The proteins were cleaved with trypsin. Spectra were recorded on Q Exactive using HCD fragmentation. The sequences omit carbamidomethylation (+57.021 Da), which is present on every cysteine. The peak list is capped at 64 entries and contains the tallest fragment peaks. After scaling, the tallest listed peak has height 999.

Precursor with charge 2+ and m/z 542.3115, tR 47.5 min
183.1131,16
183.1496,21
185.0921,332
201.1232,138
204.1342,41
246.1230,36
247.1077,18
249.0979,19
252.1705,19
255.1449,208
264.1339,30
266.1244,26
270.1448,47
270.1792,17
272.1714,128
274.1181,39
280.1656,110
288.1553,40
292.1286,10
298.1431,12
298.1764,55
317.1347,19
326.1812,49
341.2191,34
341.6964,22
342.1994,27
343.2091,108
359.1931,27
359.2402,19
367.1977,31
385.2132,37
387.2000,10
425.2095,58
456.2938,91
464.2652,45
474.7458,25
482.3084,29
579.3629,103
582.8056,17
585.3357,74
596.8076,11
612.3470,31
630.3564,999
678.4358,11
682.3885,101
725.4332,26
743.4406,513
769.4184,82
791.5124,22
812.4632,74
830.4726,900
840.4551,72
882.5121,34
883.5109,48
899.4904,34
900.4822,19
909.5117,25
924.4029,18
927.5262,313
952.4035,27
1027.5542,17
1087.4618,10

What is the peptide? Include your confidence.
- GVPSISSLAPR | 0.99

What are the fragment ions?
int(SI-H2O) at 183.1131 | int(PS) at 185.0921 | int(SI) at 201.1232 | y2-NH3 at 255.1449 | int(SIS-H2O) at 270.1448 | y2 at 272.1714 | int(PSI-H2O) at 280.1656 | int(SIS) at 288.1553 | int(PSI) at 298.1764 | y3-NH3 at 326.1812 | y3 at 343.2091 | int(SSLA) at 359.1931 | y4 at 456.2938 | y9(2+) at 464.2652 | y6-H2O at 612.3470 | y6 at 630.3564 | y7-H2O at 725.4332 | y7 at 743.4406 | y8 at 830.4726 | b10 at 909.5117 | y9 at 927.5262